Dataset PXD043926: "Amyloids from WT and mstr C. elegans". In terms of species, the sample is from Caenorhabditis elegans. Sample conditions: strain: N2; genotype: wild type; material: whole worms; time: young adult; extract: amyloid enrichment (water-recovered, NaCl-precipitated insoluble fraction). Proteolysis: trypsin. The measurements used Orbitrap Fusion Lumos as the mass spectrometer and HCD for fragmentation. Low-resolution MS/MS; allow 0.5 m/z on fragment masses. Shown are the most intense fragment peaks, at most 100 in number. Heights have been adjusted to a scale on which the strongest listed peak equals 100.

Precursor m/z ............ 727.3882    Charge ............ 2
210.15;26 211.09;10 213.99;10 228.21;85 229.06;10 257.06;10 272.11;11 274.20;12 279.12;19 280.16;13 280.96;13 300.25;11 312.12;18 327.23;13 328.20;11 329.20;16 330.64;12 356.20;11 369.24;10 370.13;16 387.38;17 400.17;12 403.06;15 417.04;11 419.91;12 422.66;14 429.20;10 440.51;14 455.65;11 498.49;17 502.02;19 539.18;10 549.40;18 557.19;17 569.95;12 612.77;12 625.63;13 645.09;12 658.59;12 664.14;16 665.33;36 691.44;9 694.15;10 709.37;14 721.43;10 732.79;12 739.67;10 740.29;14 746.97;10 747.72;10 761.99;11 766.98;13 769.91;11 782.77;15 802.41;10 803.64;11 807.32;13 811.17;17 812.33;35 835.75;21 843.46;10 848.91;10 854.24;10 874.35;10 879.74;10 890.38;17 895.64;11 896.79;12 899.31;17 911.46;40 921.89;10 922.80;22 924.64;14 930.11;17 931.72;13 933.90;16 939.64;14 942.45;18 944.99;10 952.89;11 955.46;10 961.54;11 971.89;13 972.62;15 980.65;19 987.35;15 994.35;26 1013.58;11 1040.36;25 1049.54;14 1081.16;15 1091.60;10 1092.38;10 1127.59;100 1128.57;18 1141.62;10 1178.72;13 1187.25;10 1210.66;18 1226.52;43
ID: INVSEVFYDLVR, almost certain, 99%
Precursor mass error: +0.4 ppm | Cleavages seen: 8 of 11 | Protein match: Ras-related protein Rap-1 (rap-1, Q18246) | Position in protein: 151-162 | Residues the ladder does not order: I1-N2, Y8-D9, V11-R12
What each peak is:
210.15 b2-H2O
228.21 b2
274.20 y2
327.23 b3
369.24 y3-H2O
387.38 y3
665.33 y5
812.33 y6
911.46 y7
1040.36 y8
1049.54 b9-H2O
1127.59 y9
1128.57 y9+i
1226.52 y10